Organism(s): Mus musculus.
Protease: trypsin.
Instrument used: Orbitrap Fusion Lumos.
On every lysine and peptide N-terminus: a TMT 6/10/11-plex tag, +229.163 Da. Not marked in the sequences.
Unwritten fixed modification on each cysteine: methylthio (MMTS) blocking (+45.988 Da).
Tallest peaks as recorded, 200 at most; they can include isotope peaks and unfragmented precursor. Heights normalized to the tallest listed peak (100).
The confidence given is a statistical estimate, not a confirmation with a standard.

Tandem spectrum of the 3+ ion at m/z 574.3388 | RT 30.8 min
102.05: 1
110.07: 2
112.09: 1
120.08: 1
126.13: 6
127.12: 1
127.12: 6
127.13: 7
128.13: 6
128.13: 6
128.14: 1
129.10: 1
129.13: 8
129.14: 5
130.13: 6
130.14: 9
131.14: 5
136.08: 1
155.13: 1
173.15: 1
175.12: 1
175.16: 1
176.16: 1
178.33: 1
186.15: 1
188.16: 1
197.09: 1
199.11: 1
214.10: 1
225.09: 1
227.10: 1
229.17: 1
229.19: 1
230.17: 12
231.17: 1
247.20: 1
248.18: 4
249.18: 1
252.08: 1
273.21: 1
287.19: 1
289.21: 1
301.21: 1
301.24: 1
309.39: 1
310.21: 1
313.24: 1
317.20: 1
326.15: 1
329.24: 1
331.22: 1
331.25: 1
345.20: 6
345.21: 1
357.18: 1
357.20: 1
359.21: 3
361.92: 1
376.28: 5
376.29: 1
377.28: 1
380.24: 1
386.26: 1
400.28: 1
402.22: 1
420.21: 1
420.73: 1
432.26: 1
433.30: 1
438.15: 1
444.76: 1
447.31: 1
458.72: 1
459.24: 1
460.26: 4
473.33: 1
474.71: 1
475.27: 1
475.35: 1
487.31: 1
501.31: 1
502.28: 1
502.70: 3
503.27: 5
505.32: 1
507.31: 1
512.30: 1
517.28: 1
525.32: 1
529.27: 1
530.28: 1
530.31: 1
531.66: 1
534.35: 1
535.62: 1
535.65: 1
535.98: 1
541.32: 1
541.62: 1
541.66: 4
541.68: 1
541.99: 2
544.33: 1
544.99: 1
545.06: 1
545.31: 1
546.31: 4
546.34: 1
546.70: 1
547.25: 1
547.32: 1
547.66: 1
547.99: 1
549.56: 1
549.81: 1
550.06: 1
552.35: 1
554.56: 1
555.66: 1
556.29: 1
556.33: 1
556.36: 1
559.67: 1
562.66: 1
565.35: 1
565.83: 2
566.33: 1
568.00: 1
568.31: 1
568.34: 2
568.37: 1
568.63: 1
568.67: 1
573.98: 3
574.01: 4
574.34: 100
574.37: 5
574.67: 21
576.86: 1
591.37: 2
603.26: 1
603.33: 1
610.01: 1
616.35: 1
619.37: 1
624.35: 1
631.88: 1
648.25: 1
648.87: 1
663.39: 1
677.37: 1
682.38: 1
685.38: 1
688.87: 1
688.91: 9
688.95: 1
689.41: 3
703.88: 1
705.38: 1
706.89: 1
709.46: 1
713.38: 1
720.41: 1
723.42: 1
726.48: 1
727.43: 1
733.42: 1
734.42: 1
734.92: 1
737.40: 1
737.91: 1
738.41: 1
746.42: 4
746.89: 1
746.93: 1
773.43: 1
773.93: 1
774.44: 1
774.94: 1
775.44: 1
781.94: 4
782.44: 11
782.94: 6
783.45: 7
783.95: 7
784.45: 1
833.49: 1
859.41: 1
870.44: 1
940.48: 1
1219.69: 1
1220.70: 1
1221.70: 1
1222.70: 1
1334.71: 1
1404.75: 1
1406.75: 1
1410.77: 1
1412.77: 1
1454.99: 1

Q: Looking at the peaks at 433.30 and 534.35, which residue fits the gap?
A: gap=101.05; residue=threonine (T); residue mass=101.05

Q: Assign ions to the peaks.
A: y1 +K = 376.28; y2 +G = 433.30; y3 +T = 534.35; y4 +G = 591.37; y5 +E = 720.41; y6 +L = 833.49; y9++ +GKE = 688.91; b1 +D = 345.20; b2 +G = 402.22; b3++ +K = 380.24; b4++ +E = 444.76; b5++ +L = 501.31; b6++ +E = 565.83; a1 = 317.20; precursor-H2O+++ = 568.34; precursor+++ = 574.34; internal GKE = 544.33; immonium E = 102.05; tag ion = 230.17; reporter ion = 126.13; reporter ion = 127.12; reporter ion = 127.12; reporter ion = 127.13; reporter ion = 128.13; reporter ion = 128.13; reporter ion = 128.14; reporter ion = 129.13; reporter ion = 129.14; reporter ion = 130.13; reporter ion = 130.14; reporter ion = 131.14; tag ion M+1 = 231.17; y1 M+1 = 377.28; b6++ M+1 = 566.33; precursor-H2O+++ M+1 = 568.67; precursor+++ M+1 = 574.67; y9++ M+1 = 689.41

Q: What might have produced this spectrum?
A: DGKELEGTGK
Assignment confidence: confident
Close rivals: none

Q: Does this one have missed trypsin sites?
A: Yes: after K3 (1 in all).

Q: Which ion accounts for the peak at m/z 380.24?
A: That peak, m/z 380.24, is b3++: the first 3 residues (DGK), charge 2+.

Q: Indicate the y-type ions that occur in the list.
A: y1, y2, y3, y4, y5, y6 and y9.

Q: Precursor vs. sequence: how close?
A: Theory gives m/z 574.3398; the error is then -1.7 ppm.